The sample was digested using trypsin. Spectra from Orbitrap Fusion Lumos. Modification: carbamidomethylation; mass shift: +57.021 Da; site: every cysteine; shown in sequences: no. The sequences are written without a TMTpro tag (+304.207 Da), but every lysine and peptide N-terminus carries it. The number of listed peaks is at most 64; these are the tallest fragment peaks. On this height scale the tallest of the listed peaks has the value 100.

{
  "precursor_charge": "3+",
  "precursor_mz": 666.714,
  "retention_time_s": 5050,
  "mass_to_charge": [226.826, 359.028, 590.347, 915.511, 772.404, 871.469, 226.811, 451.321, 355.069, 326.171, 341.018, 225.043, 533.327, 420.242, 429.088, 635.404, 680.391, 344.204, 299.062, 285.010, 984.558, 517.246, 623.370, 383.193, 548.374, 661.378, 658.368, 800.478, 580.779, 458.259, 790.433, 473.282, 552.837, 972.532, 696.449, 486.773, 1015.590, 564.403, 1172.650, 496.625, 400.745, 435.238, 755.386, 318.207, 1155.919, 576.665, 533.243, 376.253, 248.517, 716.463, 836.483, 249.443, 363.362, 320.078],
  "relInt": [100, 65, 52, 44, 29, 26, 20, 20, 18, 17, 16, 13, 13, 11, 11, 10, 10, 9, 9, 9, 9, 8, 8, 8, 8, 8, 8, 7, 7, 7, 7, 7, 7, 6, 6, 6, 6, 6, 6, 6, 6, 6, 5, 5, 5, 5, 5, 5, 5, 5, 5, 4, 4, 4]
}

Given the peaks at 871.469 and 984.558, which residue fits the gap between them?
A gap of 113.089 fits leucine or isoleucine (L/I), residue mass 113.084.

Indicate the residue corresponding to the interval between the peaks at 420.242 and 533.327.
The difference is 113.085, which corresponds to leucine or isoleucine (L/I), residue mass 113.084.

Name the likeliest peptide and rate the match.
- DIGPIDVLVNNAGIQR: 0.99

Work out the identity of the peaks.
y(4) = 473.28 | y(6) = 658.37 | y(7) = 772.40 | y(8) = 871.47 | y(9) = 984.56 | b(1) = 420.24 | b(2) = 533.33 | b(3) = 590.35 | b(5) = 800.48 | b(6) = 915.51 | y(7)-NH3 = 755.39 | internal PID = 326.17 | internal GPID = 383.19

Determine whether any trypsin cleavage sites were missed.
The peptide contains none.

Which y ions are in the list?
y4, y6, y7, y8 and y9.